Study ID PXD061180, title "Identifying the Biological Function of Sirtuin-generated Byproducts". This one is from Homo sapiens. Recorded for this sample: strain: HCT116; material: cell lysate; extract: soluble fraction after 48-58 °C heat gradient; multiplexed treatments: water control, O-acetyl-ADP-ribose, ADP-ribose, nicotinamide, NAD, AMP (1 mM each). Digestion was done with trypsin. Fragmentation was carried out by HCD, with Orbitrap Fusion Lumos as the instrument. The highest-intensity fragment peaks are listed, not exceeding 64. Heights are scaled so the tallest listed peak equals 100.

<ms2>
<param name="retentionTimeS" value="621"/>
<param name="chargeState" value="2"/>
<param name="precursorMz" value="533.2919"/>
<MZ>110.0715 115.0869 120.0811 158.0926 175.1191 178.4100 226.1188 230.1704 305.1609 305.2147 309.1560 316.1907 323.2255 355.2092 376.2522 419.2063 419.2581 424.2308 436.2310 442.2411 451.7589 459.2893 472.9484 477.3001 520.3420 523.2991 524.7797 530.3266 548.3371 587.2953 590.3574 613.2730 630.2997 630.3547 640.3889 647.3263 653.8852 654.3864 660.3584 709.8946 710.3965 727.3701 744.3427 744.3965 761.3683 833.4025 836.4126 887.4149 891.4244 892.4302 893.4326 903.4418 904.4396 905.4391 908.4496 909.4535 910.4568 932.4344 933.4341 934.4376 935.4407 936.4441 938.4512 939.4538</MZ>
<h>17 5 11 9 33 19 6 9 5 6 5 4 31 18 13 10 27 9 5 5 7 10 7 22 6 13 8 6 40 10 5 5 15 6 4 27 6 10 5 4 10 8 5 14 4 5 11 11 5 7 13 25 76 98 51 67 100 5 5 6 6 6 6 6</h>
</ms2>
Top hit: [TMTpro]-NPNGGFR
Confidence: leaning
Observed mass: 1064.569 Da
Annotation: immonium F at 120.08, y(1)-17 at 158.09, y(1) at 175.12, y(2)-17 at 305.16, intact tag at 305.21, y(4)-17 at 419.21, b(1) at 419.26, y(4) at 436.23, precursor-17^2 at 524.78, y(6)-17 at 630.30, b(3) at 630.35, y(6) at 647.33, b(5)-17 at 727.37, b(5) at 744.40